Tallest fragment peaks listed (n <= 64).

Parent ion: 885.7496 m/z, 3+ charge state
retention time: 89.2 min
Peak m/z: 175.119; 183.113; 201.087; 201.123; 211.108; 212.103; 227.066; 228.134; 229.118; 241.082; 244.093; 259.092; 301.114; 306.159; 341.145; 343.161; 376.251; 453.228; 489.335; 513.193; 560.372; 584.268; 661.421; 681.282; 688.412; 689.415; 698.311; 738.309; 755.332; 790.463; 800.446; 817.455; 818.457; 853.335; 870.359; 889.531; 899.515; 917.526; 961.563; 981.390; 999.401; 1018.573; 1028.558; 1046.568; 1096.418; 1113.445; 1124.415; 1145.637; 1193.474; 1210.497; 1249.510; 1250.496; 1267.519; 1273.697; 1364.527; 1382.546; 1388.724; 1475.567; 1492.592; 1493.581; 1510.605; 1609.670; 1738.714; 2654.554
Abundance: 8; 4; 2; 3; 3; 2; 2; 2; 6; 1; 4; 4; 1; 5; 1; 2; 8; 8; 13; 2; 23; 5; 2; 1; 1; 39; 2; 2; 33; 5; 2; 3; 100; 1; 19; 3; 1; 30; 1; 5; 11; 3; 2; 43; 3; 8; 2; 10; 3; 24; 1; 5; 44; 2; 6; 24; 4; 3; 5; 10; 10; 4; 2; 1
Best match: (tmtpro)-ALAEEVEVQDGPNEDGNMFMR, 99%
Modified residues: a TMTpro tag on the N-terminus | Theoretical neutral mass: 2654.2277 Da | Precursor error: -0.3 ppm | Intensity explained: 97% | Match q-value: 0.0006 | Protein match: Cytochrome c-1 (Cyc1, D3ZFQ8) | Residues: 148-168 | Neutral mass: 2654.227 Da
Annotated peaks: {"175.119": "y1", "201.087": "internal-AE", "201.123": "internal-EV-CO", "211.108": "internal-EV-H2O", "212.103": "internal-PN", "228.134": "internal-VQ", "229.118": "internal-EV", "241.082": "internal-EE-H2O", "244.093": "internal-QD", "259.092": "internal-EE", "301.114": "internal-QDG", "306.159": "y2", "341.145": "y5-NH3^2", "343.161": "internal-VQD", "376.251": "b1", "453.228": "y3", "489.335": "b2", "513.193": "internal-PNEDG", "560.372": "b3", "584.268": "y4", "661.421": "a4", "681.282": "y5-NH3", "689.415": "b4", "698.311": "y5", "738.309": "y6-NH3", "755.332": "y6", "790.463": "a5", "800.446": "b5-H2O", "818.457": "b5", "853.335": "y7-NH3", "870.359": "y7", "889.531": "a6", "899.515": "b6-H2O", "917.526": "b6", "981.390": "y8-H2O", "999.401": "y8", "1018.573": "a7", "1028.558": "b7-H2O", "1046.568": "b7", "1096.418": "y9-NH3", "1113.445": "y9", "1145.637": "b8", "1193.474": "y10-NH3", "1210.497": "y10", "1249.510": "y11-H2O", "1250.496": "y11-NH3", "1267.519": "y11", "1273.697": "b9", "1364.527": "y12-H2O", "1382.546": "y12", "1388.724": "b10", "1492.592": "y13-H2O", "1493.581": "y13-NH3", "1510.605": "y13", "1609.670": "y14", "1738.714": "y15"}

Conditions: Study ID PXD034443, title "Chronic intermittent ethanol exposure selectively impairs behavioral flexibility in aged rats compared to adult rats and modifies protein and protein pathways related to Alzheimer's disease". In terms of species, the sample is from Rattus norvegicus. Experimental condition: material: hippocampus; time: young adult (8 weeks old at start); tmt mix: ethanol gavage and water gavage rats; fraction: 8. The enzyme used for digestion was trypsin. Analysis was carried out on Q Exactive HF.